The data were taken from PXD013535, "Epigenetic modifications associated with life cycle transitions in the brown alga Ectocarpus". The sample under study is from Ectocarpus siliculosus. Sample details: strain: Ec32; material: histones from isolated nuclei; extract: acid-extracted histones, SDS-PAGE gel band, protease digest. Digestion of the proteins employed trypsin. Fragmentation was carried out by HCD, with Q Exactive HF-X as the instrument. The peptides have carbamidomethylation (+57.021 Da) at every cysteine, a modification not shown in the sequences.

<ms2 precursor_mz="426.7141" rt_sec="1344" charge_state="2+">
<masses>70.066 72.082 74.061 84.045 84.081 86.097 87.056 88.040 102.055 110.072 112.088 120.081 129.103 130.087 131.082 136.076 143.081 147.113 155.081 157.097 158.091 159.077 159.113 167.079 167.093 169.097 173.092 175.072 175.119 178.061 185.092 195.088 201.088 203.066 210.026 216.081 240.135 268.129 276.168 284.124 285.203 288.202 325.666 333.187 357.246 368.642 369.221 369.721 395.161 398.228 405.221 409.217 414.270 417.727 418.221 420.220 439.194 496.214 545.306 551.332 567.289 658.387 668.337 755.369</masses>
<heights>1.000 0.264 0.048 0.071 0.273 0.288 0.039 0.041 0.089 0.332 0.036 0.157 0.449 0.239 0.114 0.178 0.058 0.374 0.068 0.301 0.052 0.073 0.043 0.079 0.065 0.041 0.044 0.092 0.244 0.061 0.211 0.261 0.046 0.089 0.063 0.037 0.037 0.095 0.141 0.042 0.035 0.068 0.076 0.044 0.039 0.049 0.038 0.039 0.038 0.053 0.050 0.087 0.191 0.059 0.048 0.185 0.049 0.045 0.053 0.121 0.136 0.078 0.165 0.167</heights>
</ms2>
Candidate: PSTFSGTR - firm
Modifications: none | Molecular formula: C36H57N11O13 | Mass error: -0.1 ppm | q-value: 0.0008 | Protein: peptidylprolyl isomerase (Esi_0176_0065, D8LGT5) | Protein positions: 239-246 | Taxon: Ectocarpus siliculosus | Order not fixed by the main ion series: none
Fragment annotation: imm P at 70.07; imm T at 74.06; imm R-NH3 at 112.09; imm F at 120.08; a2 at 157.10; y1-NH3 at 158.09; b2-H2O at 167.08; y1 at 175.12; b2 at 185.09; b3-H2O at 268.13; y2 at 276.17; y6-H2O^2 at 325.67; y3 at 333.19; y4 at 420.22; y5 at 567.29; y6 at 668.34; y7 at 755.37